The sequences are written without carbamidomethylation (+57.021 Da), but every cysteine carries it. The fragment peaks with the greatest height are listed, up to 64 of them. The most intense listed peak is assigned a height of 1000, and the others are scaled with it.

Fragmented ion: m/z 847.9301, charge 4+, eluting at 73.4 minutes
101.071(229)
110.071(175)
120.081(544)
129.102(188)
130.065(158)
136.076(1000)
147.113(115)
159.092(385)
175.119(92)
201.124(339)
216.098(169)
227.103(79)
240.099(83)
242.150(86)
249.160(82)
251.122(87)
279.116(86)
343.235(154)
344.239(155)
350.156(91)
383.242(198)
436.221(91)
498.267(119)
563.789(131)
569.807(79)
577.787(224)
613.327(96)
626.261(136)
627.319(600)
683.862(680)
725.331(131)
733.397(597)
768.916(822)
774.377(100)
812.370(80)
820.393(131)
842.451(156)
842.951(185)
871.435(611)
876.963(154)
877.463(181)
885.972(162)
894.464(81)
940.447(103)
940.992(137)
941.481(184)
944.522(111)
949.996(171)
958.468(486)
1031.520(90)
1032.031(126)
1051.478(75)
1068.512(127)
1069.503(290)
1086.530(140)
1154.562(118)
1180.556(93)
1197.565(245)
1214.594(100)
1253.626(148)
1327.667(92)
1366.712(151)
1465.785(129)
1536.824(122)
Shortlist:
1. DLGEEHFRGLVLVAFSQYLQQSPFEDHVK	99%
Modified residues: none | Chemical formula: C155H230N40O46 | Error: +0.7 ppm | Bonds covered: 18 of 28 | Precursor neutral mass: 3387.691 Da | Order not shown by the fragments: D1-L10, H27-V28
Ion assignments:
101.071(229) <imm(Q)>
110.071(175) <imm(H)>
120.081(544) <imm(F)>
129.102(188) <y1-H2O>
130.065(158) <unknown>
136.076(1000) <imm(Y)>
147.113(115) <y1>
159.092(385) <unknown>
175.119(92) <unknown>
201.124(339) <a2>
216.098(169) <internal SQ>
227.103(79) <unknown>
240.099(83) <unknown>
242.150(86) <internal LQ>
249.160(82) <unknown>
251.122(87) <unknown>
279.116(86) <unknown>
343.235(154) <unknown>
344.239(155) <unknown>
350.156(91) <unknown>
383.242(198) <y3>
436.221(91) <y7++>
498.267(119) <y4>
563.789(131) <unknown>
569.807(79) <unknown>
577.787(224) <b10++>
613.327(96) <unknown>
626.261(136) <internal PFEDH>
627.319(600) <y5>
683.862(680) <b12++>
725.331(131) <internal PFEDHV>
733.397(597) <b13++>
768.916(822) <b14++>
774.377(100) <y6>
812.370(80) <unknown>
820.393(131) <unknown>
842.451(156) <b15++>
842.951(185) <b15++ iso1>
871.435(611) <y7>
876.963(154) <b16-H2O++>
877.463(181) <b16-NH3++>
885.972(162) <b16++>
894.464(81) <unknown>
940.447(103) <y8-H2O>
940.992(137) <b17-H2O++>
941.481(184) <b17-NH3++>
944.522(111) <unknown>
949.996(171) <b17++>
958.468(486) <y8>
1031.520(90) <b18++>
1032.031(126) <b18++ iso1>
1051.478(75) <unknown>
1068.512(127) <y9-H2O>
1069.503(290) <y9-NH3>
1086.530(140) <y9>
1154.562(118) <b10>
1180.556(93) <unknown>
1197.565(245) <y10-NH3>
1214.594(100) <y10>
1253.626(148) <b11>
1327.667(92) <y11>
1366.712(151) <b12>
1465.785(129) <b13>
1536.824(122) <b14>

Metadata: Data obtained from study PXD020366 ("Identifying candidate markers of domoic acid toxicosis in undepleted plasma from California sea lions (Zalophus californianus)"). Species: Zalophus californianus. Digestion: trypsin. What were the spectra measured on? Orbitrap Fusion Lumos.